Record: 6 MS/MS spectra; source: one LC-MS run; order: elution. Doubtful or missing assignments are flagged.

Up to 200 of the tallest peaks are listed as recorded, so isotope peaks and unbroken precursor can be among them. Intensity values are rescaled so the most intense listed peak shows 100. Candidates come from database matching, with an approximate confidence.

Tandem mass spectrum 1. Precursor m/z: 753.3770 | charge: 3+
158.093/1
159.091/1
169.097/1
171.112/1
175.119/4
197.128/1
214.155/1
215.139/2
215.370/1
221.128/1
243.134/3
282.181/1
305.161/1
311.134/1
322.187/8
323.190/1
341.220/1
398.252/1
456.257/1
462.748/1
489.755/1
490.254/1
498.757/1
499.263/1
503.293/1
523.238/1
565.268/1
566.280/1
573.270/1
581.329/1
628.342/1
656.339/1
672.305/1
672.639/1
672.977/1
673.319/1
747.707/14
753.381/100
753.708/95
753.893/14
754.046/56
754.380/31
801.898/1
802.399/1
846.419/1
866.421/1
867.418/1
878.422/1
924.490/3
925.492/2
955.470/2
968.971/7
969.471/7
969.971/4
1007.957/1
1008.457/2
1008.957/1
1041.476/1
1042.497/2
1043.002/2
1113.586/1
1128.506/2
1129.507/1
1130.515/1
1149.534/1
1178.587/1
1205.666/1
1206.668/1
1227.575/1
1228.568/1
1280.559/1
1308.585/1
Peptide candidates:
1. QIREEVASTVSSSYRNEFR - 90%
Mods: none
Protein: Microtubule-associated protein 6 (Map6, Q7TSJ2)
Position in protein: 417-435
Taxon: Mus musculus
Fragment matches: 753.381 precursor 3+; 747.707 precursor-NH3 3+; 322.187 y2; 969.471 b17 2+ M+1; 968.971 b17 2+; 969.971 b17 2+ M+2; 175.119 y1; 1042.497 b18 2+; 1128.506 y9-NH3; 1043.002 b18 2+ M+1; 802.399 y14 2+ M+1; 1041.476 y8-NH3; 801.898 y14 2+; 323.190 y2 M+1; 1129.507 y9-NH3 M+1; 867.418 y6-NH3; 866.421 y15 2+; 628.342 a5; 498.757 b9-H2O 2+; 656.339 b5; 565.268 y4; 214.155 a2; 171.112 VA internal; 1227.575 y10-NH3; 499.263 b9-H2O 2+ M+1; 158.093 y1-NH3; 1130.515 y9-NH3 M+2; 305.161 y2-NH3; 1113.586 b10; 398.252 b3; 573.270 y9 2+; 1228.568 y10-NH3 M+1

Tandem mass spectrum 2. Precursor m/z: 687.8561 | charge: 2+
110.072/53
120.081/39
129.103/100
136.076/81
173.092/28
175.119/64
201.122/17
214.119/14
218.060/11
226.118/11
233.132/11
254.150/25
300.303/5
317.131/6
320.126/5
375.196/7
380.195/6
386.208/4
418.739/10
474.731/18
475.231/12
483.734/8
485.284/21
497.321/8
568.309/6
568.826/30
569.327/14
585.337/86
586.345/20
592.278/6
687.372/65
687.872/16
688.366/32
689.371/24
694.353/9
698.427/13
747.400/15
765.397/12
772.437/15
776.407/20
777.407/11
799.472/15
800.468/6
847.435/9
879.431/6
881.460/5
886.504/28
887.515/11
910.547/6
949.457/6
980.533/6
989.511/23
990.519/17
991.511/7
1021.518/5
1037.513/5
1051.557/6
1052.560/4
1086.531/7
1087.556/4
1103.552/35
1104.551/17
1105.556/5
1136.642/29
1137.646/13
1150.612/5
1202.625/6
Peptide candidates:
1. ATVNCSTIPIAER - 99%
Mods: none
Fragment matches: 585.337 y5; 175.119 y1; 1103.552 y10; 173.092 b2; 886.504 y8; 254.150 b3-H2O; 989.511 y9; 586.345 y5 M+1; 990.519 y9 M+1; 1104.551 y10 M+1; 799.472 y7; 698.427 y6; 887.515 y8 M+1; 375.196 y3; 1086.531 y10-NH3; 568.309 y5-NH3; 1202.625 y11; 317.131 VNC internal; 800.468 y7 M+1; 1105.556 y10 M+2; 386.208 b4

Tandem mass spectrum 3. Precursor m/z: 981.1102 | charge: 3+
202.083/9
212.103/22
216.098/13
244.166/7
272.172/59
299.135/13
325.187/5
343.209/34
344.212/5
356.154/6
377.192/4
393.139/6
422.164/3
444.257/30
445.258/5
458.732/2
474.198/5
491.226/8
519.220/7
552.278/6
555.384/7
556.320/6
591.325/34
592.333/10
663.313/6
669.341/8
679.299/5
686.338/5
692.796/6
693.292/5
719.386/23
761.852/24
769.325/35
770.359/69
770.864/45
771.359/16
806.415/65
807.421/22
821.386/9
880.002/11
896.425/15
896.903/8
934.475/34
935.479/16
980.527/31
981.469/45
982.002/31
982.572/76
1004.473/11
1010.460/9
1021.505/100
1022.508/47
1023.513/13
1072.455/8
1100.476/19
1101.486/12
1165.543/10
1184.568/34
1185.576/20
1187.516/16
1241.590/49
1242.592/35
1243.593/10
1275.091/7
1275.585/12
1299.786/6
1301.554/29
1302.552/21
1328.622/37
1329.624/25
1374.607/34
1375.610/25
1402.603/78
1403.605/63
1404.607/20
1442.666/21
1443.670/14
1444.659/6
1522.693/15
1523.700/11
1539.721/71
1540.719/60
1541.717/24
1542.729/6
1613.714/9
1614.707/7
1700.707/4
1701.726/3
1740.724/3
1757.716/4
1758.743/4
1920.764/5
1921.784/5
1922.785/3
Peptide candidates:
1. GGYDGYRPSFSNTPNSGYSQSQFTAPR - 99%
Mods: none
Protein: Caprin-1 (Caprin1, Q60865)
Position in protein: 632-658
Taxon: Mus musculus
Fragment matches: 1021.505 y9; 1402.603 b13; 1539.721 y14; 770.359 y14 2+; 806.415 y7; 1403.605 b13 M+1; 1540.719 y14 M+1; 272.172 y2; 1241.590 y11; 1022.508 y9 M+1; 770.864 y14 2+ M+1; 1328.622 y12; 769.325 b7; 1242.592 y11 M+1; 343.209 y3; 591.325 y5; 934.475 y8; 1184.568 y10; 1374.607 a13; 444.257 y4; 1301.554 b12; 1375.610 a13 M+1; 1329.624 y12 M+1; 1541.717 y14 M+2; 761.852 y14-NH3 2+; 719.386 y6; 807.421 y7 M+1; 212.103 PN internal; 1302.552 b12 M+1; 1442.666 y13; 1404.607 b13 M+2; 1185.576 y10 M+1; 1100.476 b10; 1187.516 b11; 771.359 y14 2+ M+2; 935.479 y8 M+1; 1522.693 y14-NH3; 1443.670 y13 M+1; 216.098 NT internal; 299.135 PNS internal; 1023.513 y9 M+2; 1275.585 y23 2+ M+1; 1101.486 b10 M+1; 1523.700 y14-NH3 M+1; 1004.473 y9-NH3; 1243.593 y11 M+2; 592.333 y5 M+1; 202.083 SN internal; 491.226 QSQF internal; 519.220 PNSGY internal; 1275.091 y23 2+; 1542.729 y14 M+3; 356.154 PNSG internal; 393.139 b4; 692.796 b13-H2O 2+; 445.258 y4 M+1; 693.292 b13-H2O 2+ M+1; 344.212 y3 M+1; 377.192 GYR internal; 1740.724 b17-NH3; 422.164 NSGY internal; 458.732 y8-H2O 2+

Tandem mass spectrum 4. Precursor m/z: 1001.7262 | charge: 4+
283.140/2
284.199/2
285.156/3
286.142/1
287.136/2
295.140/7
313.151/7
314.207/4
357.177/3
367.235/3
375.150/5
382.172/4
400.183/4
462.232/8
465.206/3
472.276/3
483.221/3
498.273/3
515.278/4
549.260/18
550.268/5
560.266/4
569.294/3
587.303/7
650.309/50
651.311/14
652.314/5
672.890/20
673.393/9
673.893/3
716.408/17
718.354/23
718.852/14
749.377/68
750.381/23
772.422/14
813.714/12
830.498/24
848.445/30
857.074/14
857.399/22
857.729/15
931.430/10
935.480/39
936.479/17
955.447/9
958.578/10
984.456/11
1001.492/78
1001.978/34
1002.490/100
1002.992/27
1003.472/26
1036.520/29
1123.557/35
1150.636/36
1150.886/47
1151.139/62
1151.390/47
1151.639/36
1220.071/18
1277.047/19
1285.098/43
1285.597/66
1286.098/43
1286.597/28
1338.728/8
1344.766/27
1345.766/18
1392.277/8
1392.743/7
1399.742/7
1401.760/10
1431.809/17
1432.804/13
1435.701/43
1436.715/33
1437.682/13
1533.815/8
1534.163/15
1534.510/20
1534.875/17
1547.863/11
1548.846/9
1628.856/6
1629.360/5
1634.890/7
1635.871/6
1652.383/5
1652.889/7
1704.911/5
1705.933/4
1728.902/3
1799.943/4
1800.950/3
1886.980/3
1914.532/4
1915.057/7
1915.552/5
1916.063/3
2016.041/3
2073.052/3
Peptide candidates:
1. ALMGSFDDKVEDHGVVM(+15.99)SHPVGIMPGSASTSVVTSSEAR - 50%
2. ALMGSFDDKVEDHGVVMSHPVGIM(+15.99)PGSASTSVVTSSEAR - 25%
3. ALM(+15.99)GSFDDKVEDHGVVMSHPVGIMPGSASTSVVTSSEAR - 10%
The fragments leave the site open.
Protein: Nuclear receptor corepressor 1 (Ncor1, Q60974)
Position in protein: 2284-2322
Taxon: Mus musculus
Fragment matches (top candidate): 749.377 y7; 1285.597 b24 2+ M+1; 650.309 y6; 1435.701 y15; 1285.098 b24 2+; 1286.098 b24 2+ M+2; 935.480 y9; 1123.557 y11; 1436.715 y15 M+1; 848.445 y8; 1036.520 y10; 1286.597 b24 2+ M+3; 750.381 y7 M+1; 718.354 y15 2+; 549.260 y5; 936.479 y9 M+1; 718.852 y15 2+ M+1; 651.311 y6 M+1; 857.074 b24 3+; 462.232 y4; 313.151 PGSA internal; 375.150 SSEA internal; 550.268 y5 M+1; 652.314 y6 M+2; 400.183 PGSAS internal; 367.235 PVGI internal; 483.221 b9 2+; 498.273 PVGIM internal

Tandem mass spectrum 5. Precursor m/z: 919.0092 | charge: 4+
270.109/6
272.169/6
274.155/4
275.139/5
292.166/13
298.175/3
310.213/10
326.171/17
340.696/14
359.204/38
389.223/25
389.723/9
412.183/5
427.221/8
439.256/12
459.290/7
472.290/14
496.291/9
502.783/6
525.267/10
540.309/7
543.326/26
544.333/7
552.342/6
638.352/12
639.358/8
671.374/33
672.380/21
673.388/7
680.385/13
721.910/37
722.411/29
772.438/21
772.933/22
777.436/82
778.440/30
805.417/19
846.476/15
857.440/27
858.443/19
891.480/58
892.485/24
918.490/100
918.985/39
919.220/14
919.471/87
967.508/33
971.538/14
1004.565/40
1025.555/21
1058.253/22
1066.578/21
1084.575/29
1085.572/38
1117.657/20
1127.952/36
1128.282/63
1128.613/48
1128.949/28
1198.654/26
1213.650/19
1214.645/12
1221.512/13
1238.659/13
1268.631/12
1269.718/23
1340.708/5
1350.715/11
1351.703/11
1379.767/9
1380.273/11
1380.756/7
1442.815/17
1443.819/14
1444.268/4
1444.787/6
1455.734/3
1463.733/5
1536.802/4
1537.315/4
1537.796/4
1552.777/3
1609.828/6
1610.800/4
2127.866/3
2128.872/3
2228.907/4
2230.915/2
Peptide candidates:
1. KYPIVWQGLLALKNDTAAVQLHFVSGNNVLAHR - 90%
Mods: none
Protein: Msx2-interacting protein (Spen, Q62504)
Position in protein: 3484-3516
Taxon: Mus musculus
Fragment matches: 1128.282 y31 3+ M+1; 1128.613 y31 3+ M+2; 1127.952 y31 3+; 967.508 y9; 1128.949 y31 3+ M+3; 389.223 b3; 1269.718 b11; 1066.578 y10; 1213.650 y11; 292.166 b2; 1214.645 y11 M+1; 1380.273 y26 2+ M+1; 1350.715 y12; 1379.767 y26 2+; 496.291 y4; 275.139 b2-NH3; 1537.315 y28 2+ M+1; 1536.802 y28 2+; 274.155 b2-H2O

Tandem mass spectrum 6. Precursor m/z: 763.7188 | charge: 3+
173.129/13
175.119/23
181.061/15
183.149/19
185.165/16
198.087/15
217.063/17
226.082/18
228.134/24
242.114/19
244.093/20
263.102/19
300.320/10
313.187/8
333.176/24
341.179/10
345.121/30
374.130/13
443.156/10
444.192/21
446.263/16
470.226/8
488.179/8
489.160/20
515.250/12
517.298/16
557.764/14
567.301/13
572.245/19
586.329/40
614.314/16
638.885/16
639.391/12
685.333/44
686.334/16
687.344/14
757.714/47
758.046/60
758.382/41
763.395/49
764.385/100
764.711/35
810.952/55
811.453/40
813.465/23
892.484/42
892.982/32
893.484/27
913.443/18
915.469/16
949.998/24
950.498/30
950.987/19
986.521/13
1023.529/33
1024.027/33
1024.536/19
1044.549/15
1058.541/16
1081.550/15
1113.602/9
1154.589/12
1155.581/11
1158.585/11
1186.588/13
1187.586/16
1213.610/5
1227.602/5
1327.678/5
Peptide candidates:
1. QDFDYTNEYRLTILALGEK - 90%
Mods: none
Protein: MORC family CW-type zinc finger protein 3 (Morc3, F7BJB9)
Position in protein: 359-377
Taxon: Mus musculus
Fragment matches: 758.046 precursor-H2O 3+ M+1; 810.952 y14 2+; 757.714 precursor-H2O 3+; 892.484 y15 2+; 758.382 precursor-H2O 3+ M+2; 811.453 y14 2+ M+1; 1024.027 y17 2+ M+1; 1023.529 y17 2+; 892.982 y15 2+ M+1; 950.498 y16 2+ M+1; 893.484 y15 2+ M+2; 949.998 y16 2+; 333.176 y3; 489.160 b4-NH3; 244.093 b2; 1024.536 y17 2+ M+2; 913.443 b15-H2O 2+; 226.082 b2-H2O; 638.885 y11 2+; 446.263 y4; 517.298 y5; 639.391 y11 2+ M+1; 488.179 b4-H2O

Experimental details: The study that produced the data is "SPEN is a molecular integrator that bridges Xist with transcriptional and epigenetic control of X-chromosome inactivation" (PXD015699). Sample from Mus musculus. Sample conditions: material: nuclear extract; extract: GFP-trap immunoprecipitate. The protease here was trypsin. MS instrument: Q Exactive HF-X | fragmentation: HCD.